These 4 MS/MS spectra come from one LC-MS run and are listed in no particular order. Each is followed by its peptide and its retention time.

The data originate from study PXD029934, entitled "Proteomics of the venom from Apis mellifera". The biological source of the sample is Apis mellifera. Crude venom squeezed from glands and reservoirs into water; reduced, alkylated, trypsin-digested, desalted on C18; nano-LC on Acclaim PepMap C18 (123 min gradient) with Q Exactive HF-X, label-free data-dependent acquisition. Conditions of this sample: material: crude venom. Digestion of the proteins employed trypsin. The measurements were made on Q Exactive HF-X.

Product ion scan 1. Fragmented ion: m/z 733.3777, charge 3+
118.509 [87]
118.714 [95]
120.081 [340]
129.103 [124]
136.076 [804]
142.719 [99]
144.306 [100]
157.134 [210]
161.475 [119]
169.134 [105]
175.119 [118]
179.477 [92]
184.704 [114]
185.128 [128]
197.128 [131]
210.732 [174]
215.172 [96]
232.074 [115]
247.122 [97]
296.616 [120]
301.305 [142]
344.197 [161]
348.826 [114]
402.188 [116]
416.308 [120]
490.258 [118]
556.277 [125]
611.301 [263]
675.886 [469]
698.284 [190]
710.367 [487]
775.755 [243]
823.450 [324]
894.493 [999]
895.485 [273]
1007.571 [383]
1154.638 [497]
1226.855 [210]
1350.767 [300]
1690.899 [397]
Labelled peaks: 120.08: imm(F); 136.08: imm(Y); 157.13: a2; 169.13: PV-CO internal; 175.12: y1; 185.13: b2; 197.13: PV internal; 232.07: C[Carbamidomethyl]A internal; 344.20: PVF internal; 556.28: PDPVF internal; 611.30: y5; 675.89: y12 2+; 710.37: y6; 823.45: y7; 894.49: y8; 1007.57: y9; 1154.64: y10; 1350.77: y12; 1690.90: y16
Proposed sequence: ALYC[Carbamidomethyl]AGPDPVFIAIVNANHR (almost certain, 99%)
Retention time: 107.1 min

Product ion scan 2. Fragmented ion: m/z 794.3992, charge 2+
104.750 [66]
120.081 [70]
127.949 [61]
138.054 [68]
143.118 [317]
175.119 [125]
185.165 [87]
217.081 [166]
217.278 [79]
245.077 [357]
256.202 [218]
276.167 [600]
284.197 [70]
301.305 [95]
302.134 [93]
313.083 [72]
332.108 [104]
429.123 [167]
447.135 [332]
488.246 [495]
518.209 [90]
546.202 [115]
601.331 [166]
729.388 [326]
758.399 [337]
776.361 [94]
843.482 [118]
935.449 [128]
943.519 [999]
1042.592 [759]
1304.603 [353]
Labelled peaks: 175.12: y1; 217.08: a2; 245.08: b2; 276.17: y2; 302.13: SDV internal; 332.11: b3; 429.12: b4-H2O; 447.14: b4; 488.25: y4; 518.21: a5; 546.20: b5; 601.33: y5; 729.39: y6; 943.52: y8; 1042.59: y9
Proposed sequence: DESDVVTLQIPDTR (almost certain, 99%)
Retention time: 82.3 min

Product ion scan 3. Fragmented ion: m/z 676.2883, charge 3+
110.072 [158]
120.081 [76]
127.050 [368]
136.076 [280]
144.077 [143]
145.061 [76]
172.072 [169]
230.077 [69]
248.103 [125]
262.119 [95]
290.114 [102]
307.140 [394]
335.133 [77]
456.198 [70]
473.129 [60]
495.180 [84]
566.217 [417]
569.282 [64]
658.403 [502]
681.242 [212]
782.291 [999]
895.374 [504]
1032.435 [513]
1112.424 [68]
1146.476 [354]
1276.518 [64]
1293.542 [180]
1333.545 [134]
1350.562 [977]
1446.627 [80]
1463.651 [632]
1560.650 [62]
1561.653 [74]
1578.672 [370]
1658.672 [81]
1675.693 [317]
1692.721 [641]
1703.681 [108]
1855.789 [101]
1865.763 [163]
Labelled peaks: 110.07: imm(H); 120.08: imm(F); 136.08: imm(Y); 144.08: a1; 172.07: b1; 230.08: ND internal; 262.12: FN internal; 307.14: a2; 335.13: b2; 456.20: GFNH internal; 495.18: y3; 566.22: y4; 681.24: y5; 782.29: y6; 895.37: y7; 1032.44: y8; 1146.48: y9; 1276.52: y10-NH3; 1293.54: y10; 1333.55: y11-NH3; 1350.56: y11; 1446.63: y12-NH3; 1463.65: y12; 1561.65: y13-NH3; 1578.67: y13; 1675.69: b14-NH3; 1855.79: y15
Proposed sequence: [Carbamidomethyl]-NYNDLGFNHITDAC[Carbamidomethyl]C[Carbamidomethyl]R (highly likely, 90%)
Retention time: 63.8 min

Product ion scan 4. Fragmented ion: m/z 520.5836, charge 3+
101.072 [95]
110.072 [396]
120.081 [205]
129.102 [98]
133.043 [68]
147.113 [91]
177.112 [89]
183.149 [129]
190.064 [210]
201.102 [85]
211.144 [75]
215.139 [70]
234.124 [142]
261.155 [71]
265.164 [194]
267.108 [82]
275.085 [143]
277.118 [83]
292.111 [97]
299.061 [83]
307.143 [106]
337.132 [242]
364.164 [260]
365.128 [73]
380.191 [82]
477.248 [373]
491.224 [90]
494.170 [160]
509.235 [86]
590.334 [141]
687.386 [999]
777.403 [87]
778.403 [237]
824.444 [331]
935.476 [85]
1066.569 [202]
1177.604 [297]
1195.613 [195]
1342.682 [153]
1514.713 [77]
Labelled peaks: 110.07: imm(H); 120.08: imm(F); 129.10: y1-H2O; 133.04: imm(C(cam)); 147.11: y1; 183.15: PI-CO internal; 190.06: a1; 211.14: PI internal; 267.11: EH internal; 277.12: FE internal; 307.14: y2; 337.13: a2; 364.16: y3; 365.13: b2; 380.19: LEH internal; 477.25: y4; 494.17: b3; 509.24: ELEH internal; 590.33: y5; 687.39: y6; 824.44: y7; 935.48: y8-H2O; 1066.57: y9; 1177.60: y10-H2O; 1195.61: y10; 1342.68: y11
Proposed sequence: [Carbamidomethyl]-C[Carbamidomethyl]FELEHPIIGC[Carbamidomethyl]K (highly likely, 90%)
Retention time: 63.9 min